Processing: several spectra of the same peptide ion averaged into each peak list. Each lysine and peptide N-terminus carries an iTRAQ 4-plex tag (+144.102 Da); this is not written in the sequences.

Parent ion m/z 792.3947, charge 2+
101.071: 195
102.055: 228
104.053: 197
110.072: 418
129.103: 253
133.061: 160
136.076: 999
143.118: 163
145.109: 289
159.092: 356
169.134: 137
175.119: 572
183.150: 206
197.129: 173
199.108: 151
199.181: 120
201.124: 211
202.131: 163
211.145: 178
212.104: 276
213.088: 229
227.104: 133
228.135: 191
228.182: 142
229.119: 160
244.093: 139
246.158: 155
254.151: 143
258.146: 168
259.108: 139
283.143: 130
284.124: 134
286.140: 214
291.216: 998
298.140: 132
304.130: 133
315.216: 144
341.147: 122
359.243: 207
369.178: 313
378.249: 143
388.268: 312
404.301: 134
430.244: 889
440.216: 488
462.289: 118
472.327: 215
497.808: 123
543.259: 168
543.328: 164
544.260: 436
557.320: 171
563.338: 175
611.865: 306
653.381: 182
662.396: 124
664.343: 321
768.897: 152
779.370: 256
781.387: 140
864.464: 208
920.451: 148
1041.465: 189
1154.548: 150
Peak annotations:
m/z 175.12: y1 +R
m/z 664.34: y5
m/z 779.37: y6 +D
m/z 1041.47: y8 +FD
m/z 1154.55: y9 +I
m/z 202.13: b1 +G
m/z 315.22: b2 +L
m/z 430.24: b3 +D
m/z 543.33: b4 +I
m/z 920.45: b7 +FDD
m/z 145.11: cleaved tag
Suggested sequence: GLDIFDDFINDR, 0.99
Calculated monoisotopic mass: 1582.7749 Da
Share of listed intensity explained: 21%

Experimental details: Material from Plasmodium falciparum was analysed. MS2 fragmentation method: HCD.